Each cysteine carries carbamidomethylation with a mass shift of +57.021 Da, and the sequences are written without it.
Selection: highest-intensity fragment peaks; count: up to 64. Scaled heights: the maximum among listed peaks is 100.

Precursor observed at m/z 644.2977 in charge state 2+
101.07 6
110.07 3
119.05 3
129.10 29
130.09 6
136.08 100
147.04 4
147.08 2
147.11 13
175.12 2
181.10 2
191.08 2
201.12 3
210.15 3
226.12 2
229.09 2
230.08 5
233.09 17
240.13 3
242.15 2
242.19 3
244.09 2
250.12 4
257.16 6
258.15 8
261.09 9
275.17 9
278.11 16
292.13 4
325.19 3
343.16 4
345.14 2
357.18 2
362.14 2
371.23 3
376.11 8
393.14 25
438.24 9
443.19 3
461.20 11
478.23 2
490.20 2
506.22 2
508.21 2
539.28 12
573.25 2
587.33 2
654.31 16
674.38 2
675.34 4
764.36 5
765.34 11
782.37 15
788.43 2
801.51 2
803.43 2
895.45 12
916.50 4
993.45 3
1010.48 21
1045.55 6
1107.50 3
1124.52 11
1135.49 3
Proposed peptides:
  YNDLQDTYQK - 99%
Modified residues: none
Formula: C56H82N14O21
Theoretical neutral mass: 1286.5779 Da
Error: +2.3 ppm
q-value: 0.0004
Source protein: Major antigen-like (LOC116302482, A0A6P8ILJ0)
Observed mass: 1286.581 Da
Order not fixed by the main ion series: none
Fragment assignments:
mz,ion
147.11,y(1) +K
275.17,y(2) +Q
438.24,y(3) +Y
539.28,y(4) +T
654.31,y(5) +D
782.37,y(6) +Q
895.45,y(7) +L
1010.48,y(8) +D
1124.52,y(9) +N
278.11,b(2) +YN
393.14,b(3) +D
506.22,b(4) +L
129.10,y(1)-H2O
130.09,y(1)-NH3
257.16,y(2)-H2O
258.15,y(2)-NH3
764.36,y(6)-H2O
765.34,y(6)-NH3
993.45,y(8)-NH3
1107.50,y(9)-NH3
261.09,b(2)-NH3
376.11,b(3)-NH3
250.12,a(2)
478.23,a(4)
230.08,internal-ND
242.15,internal-LQ
244.09,internal-QD
292.13,internal-YQ
343.16,internal-NDL
345.14,internal-QDT
357.18,internal-DLQ
508.21,internal-QDTY
101.07,imm Q
136.08,imm Y

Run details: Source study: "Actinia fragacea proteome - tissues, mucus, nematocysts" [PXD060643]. Organism of origin: Actinia fragacea. Conditions of this sample: extract: SDT buffer protein extract, trypsin digest. Enzyme: trypsin. Note that the data were acquired on Q Exactive HF with HCD fragmentation.